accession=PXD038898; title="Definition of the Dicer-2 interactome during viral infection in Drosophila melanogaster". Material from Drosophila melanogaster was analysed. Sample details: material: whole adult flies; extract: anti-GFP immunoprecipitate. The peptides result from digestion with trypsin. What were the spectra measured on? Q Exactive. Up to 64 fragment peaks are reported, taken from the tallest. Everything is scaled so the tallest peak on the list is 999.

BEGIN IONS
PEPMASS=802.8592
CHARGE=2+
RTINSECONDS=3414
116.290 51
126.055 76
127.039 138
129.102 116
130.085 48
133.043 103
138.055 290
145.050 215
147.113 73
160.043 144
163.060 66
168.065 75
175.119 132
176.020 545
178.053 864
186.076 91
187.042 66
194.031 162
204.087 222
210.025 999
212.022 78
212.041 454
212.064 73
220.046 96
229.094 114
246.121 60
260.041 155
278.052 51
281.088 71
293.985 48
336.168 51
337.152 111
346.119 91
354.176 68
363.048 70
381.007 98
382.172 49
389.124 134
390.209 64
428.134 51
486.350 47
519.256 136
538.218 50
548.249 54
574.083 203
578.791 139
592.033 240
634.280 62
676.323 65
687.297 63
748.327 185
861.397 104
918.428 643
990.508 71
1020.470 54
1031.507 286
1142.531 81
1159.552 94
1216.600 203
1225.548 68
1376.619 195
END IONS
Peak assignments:
ion	m/z
y1 +R	175.12
y3 +TN	390.21
y4 +E	519.26
y5 +D	634.28
y6 +N	748.33
y7 +L	861.40
y8 +G	918.43
y9 +L	1031.51
y10 +Q	1159.55
y11 +G	1216.60
y12 +C[+57.0215]	1376.62
b2 +NN	229.09
b3 +C[+57.0215]	389.12
b6 +GQL	687.30
y10-NH3	1142.53
b2-NH3	212.06
b4-H2O	428.13
int. C[+57.0215]GQ	346.12
imm. C(cam)	133.04
Potential peptides:
1. NNC[+57.0215]GQLGLNDETNR, probability 99%
Mods: carbamidomethylation on C3 | Elemental formula: C61H101N23O26S | Theoretical neutral mass: 1603.7009 Da | Mass error: +1.8 ppm | Explained intensity: 30% | Backbone bonds with an ion: 11 of 13 | Precursor neutral mass: 1603.704 Da | Order not shown by the fragments: T12-N13